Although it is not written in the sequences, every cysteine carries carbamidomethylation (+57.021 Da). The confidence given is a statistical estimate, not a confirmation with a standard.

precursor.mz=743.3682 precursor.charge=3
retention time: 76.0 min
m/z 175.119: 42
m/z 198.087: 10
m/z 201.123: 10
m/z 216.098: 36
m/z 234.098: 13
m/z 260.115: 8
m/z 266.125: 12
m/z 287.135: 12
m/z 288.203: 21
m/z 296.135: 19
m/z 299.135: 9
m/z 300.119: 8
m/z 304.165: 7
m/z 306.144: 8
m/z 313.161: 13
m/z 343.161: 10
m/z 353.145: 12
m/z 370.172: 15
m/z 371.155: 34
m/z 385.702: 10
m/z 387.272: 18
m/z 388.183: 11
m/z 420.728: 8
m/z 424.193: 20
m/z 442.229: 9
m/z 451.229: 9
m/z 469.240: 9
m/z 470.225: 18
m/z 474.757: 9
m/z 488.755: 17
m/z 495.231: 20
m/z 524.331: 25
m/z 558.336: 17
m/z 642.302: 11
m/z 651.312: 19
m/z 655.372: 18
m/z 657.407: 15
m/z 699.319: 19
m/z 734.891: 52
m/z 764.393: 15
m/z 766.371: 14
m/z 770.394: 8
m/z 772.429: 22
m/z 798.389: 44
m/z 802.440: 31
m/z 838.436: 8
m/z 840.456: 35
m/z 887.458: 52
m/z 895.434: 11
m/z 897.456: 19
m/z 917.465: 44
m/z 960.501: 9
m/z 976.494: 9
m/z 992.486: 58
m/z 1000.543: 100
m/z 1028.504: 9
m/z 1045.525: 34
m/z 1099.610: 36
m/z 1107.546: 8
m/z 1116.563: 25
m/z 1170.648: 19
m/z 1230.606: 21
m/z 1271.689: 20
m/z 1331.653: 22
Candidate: GTHQAFGVVTNAQDFMHVLR (strong)
Formula: C98H150N30O28S
Calculated mass: 2227.0957 Da
Precursor error: -5.8 ppm
Backbone bonds with an ion: 17 of 19
Protein: LOR/SDH bifunctional enzyme conserved domain-containing protein (MXAN_0421, Q1DF81)
Protein positions: 331-350
Ions assigned: y(1)+ at 175.12, y(2)+ at 288.20, y(3)+ at 387.27, y(4)+ at 524.33, y(5)+ at 655.37, y(6)+ at 802.44, y(7)+ at 917.47, y(8)+ at 1045.53, y(9)+ at 1116.56, y(10)+ at 1230.61, y(11)+ at 1331.65, b(3)+ at 296.14, b(4)+ at 424.19, b(5)+ at 495.23, b(6)+ at 642.30, b(7)+ at 699.32, b(8)+ at 798.39, b(9)+ at 897.46, y(8)-NH3+ at 1028.50, a(8)+ at 770.39, int(TNA) at 287.14, int(FGV) at 304.17

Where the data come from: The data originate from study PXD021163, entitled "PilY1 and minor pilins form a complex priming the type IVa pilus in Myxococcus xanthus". The analysed material came from Myxococcus xanthus DK 1622. Sample details: strain: DK1622 derivative. Proteolysis was carried out with trypsin. MS/MS acquired on Q Exactive.